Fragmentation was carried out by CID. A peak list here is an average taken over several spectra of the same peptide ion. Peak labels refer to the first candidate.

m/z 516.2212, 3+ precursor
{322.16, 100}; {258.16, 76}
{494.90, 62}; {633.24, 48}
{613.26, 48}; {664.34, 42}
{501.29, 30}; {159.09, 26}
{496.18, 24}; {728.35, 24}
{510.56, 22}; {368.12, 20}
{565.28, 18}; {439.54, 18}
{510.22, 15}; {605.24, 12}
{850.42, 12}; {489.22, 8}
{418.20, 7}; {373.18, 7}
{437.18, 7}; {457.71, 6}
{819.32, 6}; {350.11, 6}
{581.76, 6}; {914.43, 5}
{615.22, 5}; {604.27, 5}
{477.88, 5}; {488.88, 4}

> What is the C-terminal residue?
Arginine, R.

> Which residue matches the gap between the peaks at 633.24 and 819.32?
The gap equals 186.08 and corresponds to tryptophan (W), which has a residue mass of 186.08.

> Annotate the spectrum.
y2+ +M(ox)R 322.16; y3+ +D 437.18; y4+ +K 565.28; y5+ +Y 728.35; y6+ +W 914.43; y6++ 457.71; y9+++ +HQH 439.54; y10+++ +D 477.88; b3+ +DDH 368.12; b4+ +Q 496.18; b5+ +H 633.24; b6+ +W 819.32; b9++ +YKD 613.26; y2-CH4SO+ 258.16; y3-CH4SO+ 373.18; y4-CH4SO+ 501.29; y5-CH4SO+ 664.34; y6-CH4SO+ 850.42; y8-NH3++ 581.76; b3-H2O+ 350.11; b5-H2O+ 615.22; b9-H2O++ 604.27; a5+ 605.24; prec-CH4SO+++ 494.90; prec-H2O+++ 510.22; prec-NH3+++ 510.56; imm W 159.09

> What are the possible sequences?
DDHQHWYKDM(ox)R (firm)